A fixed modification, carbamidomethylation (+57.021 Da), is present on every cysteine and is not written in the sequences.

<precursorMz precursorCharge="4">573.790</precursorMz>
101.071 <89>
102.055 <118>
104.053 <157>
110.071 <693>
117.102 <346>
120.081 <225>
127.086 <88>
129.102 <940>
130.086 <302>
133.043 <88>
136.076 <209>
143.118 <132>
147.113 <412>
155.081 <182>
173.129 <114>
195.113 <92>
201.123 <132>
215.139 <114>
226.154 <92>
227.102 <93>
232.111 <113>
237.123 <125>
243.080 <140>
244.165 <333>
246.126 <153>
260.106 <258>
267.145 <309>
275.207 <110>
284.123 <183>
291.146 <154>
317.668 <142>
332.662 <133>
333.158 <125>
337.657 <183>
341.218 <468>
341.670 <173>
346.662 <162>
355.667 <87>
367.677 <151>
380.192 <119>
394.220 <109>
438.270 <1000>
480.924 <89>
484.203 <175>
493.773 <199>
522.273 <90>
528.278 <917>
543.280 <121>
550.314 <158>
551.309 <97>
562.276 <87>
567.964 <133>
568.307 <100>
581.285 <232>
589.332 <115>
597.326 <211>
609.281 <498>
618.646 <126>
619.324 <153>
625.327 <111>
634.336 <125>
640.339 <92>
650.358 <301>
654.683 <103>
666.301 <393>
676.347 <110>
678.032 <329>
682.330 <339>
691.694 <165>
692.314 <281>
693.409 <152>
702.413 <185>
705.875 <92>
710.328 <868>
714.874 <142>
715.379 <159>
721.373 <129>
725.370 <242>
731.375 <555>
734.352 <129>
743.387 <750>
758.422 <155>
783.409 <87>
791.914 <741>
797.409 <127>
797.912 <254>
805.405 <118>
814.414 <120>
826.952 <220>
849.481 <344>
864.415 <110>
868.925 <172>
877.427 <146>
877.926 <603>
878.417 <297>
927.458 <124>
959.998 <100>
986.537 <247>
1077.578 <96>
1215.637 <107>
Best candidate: TYRGMTPGEAEIHFLENAKK - 99%
PTMs: none | Chemical formula: C101H158N28O31S | Matched intensity: 47% | Bond coverage: 12 of 19 | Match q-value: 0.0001 | Precursor neutral mass: 2291.131 Da | Stretches of unproven order: T1-M5, A10-E11, E16-A18
Fragment annotation: 147.113 is y1, 275.207 is y2, 589.332 is y5, 702.413 is y6, 849.481 is y7, 986.537 is y8, 493.773 is y8++, 550.314 is y9++, 650.358 is y11++, 714.874 is y12++, 743.387 is y13++, 791.914 is y14++, 528.278 is y14+++, 609.281 is b5, 710.328 is b6, 355.667 is b6++, 129.102 is y1-H2O, 130.086 is y1-NH3, 705.875 is y12-H2O++, 927.458 is y17-H2O++, 692.314 is b6-H2O, 346.662 is b6-H2O++, 237.123 is a2, 581.285 is a5, 682.330 is a6, 284.123 is int(PGE), 380.192 is int(EIH), 484.203 is int(PGEAE), 102.055 is Imm-E, 104.053 is Imm-M, 110.071 is Imm-H, 120.081 is Imm-F, 136.076 is Imm-Y, 715.379 is y12++ isotope

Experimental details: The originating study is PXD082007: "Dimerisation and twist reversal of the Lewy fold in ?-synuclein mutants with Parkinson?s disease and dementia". organism=Homo sapiens. Sample conditions: material: brain; extract: sarkosyl-insoluble fraction; method: label-free LC-MS/MS, Q Exactive Plus. The peptides come from proteins digested with trypsin. The data were collected using HCD fragmentation.